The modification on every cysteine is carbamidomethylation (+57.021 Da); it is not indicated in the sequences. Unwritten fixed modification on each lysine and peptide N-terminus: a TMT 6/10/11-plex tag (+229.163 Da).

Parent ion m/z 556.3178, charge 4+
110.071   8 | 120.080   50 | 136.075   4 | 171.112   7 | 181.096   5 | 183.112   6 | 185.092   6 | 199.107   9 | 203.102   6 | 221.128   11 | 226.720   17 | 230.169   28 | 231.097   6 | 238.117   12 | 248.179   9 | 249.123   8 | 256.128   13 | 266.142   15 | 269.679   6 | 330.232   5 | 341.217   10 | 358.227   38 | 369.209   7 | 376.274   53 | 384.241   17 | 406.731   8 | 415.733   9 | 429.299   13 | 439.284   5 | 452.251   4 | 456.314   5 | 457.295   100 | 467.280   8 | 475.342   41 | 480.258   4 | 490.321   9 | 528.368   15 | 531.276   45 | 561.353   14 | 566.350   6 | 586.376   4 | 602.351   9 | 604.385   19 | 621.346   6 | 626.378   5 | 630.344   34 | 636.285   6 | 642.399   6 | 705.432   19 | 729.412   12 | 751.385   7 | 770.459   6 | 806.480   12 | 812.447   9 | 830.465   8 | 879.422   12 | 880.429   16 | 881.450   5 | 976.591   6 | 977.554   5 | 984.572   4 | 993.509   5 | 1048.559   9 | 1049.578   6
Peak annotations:
376.274	y1
120.080	immonium F
531.276	b3
475.342	y2
630.344	b4
230.169	cleaved tag
604.385	y3
705.432	y4
384.241	b2
256.128	internal PTG
238.117	internal PTG-H2O
806.480	y5
729.412	b5
812.447	b6-H2O
1048.559	b8
602.351	a4
830.465	b6
467.280	b3-CH4SO
369.209	internal PTGL
566.350	b4-CH4SO
1049.578	b8 isotope
976.591	y7
984.572	b8-CH4SO
586.376	y3-H2O
Best match: PGM[Oxidation]VVTFAPTGLTTEVK
ID confidence: 98%
Alternatives: none in contention
Chemical formula: C95[13C]8H170N20[15N]2O29S | Precursor error: -0.6 ppm | Share of listed intensity explained: 49% | Bonds covered: 12 of 16 | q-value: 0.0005 | Measured neutral mass: 2221.242 Da

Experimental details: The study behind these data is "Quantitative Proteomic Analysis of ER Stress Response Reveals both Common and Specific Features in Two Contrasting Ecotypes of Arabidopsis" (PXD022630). The sample was obtained from Arabidopsis thaliana. Proteins were proteolysed with trypsin. Instrument and fragmentation method: Q Exactive, HCD.